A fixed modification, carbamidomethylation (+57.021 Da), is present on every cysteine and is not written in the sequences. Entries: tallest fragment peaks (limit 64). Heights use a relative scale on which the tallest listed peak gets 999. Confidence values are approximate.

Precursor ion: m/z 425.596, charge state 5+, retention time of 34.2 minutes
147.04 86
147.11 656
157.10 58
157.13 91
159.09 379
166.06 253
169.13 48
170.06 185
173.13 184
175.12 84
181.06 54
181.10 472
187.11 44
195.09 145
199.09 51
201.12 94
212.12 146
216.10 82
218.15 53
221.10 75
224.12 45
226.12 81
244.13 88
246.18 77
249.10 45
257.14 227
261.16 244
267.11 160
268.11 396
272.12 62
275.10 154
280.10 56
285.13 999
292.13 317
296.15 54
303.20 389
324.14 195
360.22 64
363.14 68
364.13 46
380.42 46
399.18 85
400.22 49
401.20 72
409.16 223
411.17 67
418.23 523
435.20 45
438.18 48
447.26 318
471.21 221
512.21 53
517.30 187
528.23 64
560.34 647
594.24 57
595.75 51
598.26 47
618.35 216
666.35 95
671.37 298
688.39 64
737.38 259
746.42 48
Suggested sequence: FHWGSTNEHGSEHTVDGVK
ID confidence: 99%
Alternatives: n/a
Mods: none | Molecular formula: C92H130N28O31 | Explained intensity: 48% | Backbone bonds with an ion: 9 of 18 | Organism: Homo sapiens | Neutral mass: 2122.944 Da | Specificity: one end was not made by the enzyme
Peaks accounted for: 285.13 [b2], 147.11 [y1], 418.23 [y4], 303.20 [y3], 159.09 [imm. W], 257.14 [a2], 471.21 [b3], 618.35 [y6], 324.14 [int(HW)], 517.30 [y5], 173.13 [int(TV-CO)], 267.11 [int(EH)], 195.09 [int(HG)], 201.12 [int(TV)], 216.10 [int(TN)], 246.18 [y2], 401.20 [y4-NH3], 528.23 [b4], 272.12 [int(VDG)], 157.10 [int(GV)], 296.15 [int(HW-CO)], 400.22 [y4-H2O], 249.10 [int(EH-H2O)]

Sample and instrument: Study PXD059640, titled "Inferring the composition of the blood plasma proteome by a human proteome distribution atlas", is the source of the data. Sample source (organism): Homo sapiens. Peptides were generated by digestion with trypsin. The spectra come from Q Exactive, and fragmentation was by HCD.